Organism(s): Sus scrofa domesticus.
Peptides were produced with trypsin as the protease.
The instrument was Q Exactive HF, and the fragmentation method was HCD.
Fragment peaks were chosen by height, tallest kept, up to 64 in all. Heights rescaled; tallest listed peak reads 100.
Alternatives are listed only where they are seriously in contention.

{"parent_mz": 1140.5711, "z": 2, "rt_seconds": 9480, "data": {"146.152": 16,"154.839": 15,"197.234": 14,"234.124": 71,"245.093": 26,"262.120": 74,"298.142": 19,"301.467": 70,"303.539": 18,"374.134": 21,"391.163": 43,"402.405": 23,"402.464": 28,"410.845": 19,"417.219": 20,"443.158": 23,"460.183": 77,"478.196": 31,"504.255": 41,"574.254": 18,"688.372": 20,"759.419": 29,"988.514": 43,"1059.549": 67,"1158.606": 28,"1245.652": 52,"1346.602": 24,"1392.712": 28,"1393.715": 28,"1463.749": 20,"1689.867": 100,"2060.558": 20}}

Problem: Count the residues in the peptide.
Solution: The peptide has 22 residues.

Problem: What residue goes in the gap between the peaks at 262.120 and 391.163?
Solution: The residue matching the gap of 129.043 is glutamate (E), residue mass 129.043.

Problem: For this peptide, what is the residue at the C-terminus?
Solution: Arginine, symbol R.

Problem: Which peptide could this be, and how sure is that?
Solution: NFESLPEAFSVASAAAALSQNR
Chance of being right: 0.99

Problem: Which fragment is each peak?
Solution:
234.12 a2
245.09 b2-NH3
262.12 b2
374.13 b3-NH3
391.16 b3
417.22 y3
460.18 b4-H2O
478.20 b4
504.26 y4
574.25 b5-NH3
688.37 y6
759.42 y7
988.51 y10
1059.55 y11
1158.61 y12
1245.65 y13
1392.71 y14
1393.72 y14 M+1
1463.75 y15
1689.87 y17

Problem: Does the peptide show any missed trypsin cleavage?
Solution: No, none.

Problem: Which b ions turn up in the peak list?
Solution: b2, b3 and b4.

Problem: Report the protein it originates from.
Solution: Dolichyl-diphosphooligosaccharide--protein glycosyltransferase subunit 2 (RPN2, Q9GL01), residues 246 to 267 (not unique: other genes encoding it, 3).